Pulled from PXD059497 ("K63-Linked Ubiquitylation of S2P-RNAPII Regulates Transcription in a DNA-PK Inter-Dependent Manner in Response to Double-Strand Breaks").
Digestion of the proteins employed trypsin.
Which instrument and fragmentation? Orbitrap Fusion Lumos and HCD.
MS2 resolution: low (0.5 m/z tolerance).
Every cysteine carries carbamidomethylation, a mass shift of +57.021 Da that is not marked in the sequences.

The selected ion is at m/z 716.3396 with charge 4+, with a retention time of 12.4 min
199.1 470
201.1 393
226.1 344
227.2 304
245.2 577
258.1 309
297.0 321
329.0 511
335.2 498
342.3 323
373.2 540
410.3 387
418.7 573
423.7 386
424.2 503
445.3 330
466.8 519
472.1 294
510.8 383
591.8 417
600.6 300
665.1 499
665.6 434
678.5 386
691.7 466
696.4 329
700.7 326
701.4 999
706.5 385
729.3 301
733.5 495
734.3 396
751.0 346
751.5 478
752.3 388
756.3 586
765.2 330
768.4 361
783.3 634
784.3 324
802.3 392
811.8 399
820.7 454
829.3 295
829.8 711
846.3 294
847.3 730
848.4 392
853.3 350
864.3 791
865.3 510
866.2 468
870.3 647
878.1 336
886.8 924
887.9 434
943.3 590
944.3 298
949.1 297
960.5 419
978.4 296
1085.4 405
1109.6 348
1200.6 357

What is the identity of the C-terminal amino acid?
K, lysine.

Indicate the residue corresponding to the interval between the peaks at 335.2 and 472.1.
Taking the difference yields 136.9, in agreement with histidine (H), residue mass 137.1.

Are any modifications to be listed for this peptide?
No modification to report.

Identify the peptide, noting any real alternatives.
1. QDTKYDLILDEQAEDSKSSHSHTSK - 0.99

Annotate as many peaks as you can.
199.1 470 unassigned
201.1 393 unassigned
226.1 344 unassigned
227.2 304 unassigned
245.2 577 unassigned
258.1 309 unassigned
297.0 321 unassigned
329.0 511 unassigned
335.2 498 y3
342.3 323 unassigned
373.2 540 unassigned
410.3 387 unassigned
418.7 573 unassigned
423.7 386 unassigned
424.2 503 unassigned
445.3 330 unassigned
466.8 519 unassigned
472.1 294 y4
510.8 383 unassigned
591.8 417 y16^3+
600.6 300 unassigned
665.1 499 unassigned
665.6 434 y12^2+
678.5 386 unassigned
691.7 466 unassigned
696.4 329 y6
700.7 326 y13^2+
701.4 999 unassigned
706.5 385 unassigned
729.3 301 unassigned
733.5 495 unassigned
734.3 396 unassigned
751.0 346 unassigned
751.5 478 unassigned
752.3 388 unassigned
756.3 586 unassigned
765.2 330 unassigned
768.4 361 unassigned
783.3 634 y7
784.3 324 y7 isotope
802.3 392 unassigned
811.8 399 unassigned
820.7 454 unassigned
829.3 295 unassigned
829.8 711 y15^2+
846.3 294 b7-H2O
847.3 730 unassigned
848.4 392 unassigned
853.3 350 unassigned
864.3 791 b7
865.3 510 b7 isotope
866.2 468 unassigned
870.3 647 y8
878.1 336 unassigned
886.8 924 y16^2+
887.9 434 unassigned
943.3 590 y17^2+
944.3 298 unassigned
949.1 297 unassigned
960.5 419 unassigned
978.4 296 unassigned
1085.4 405 y10
1109.6 348 unassigned
1200.6 357 y11

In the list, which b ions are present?
b7.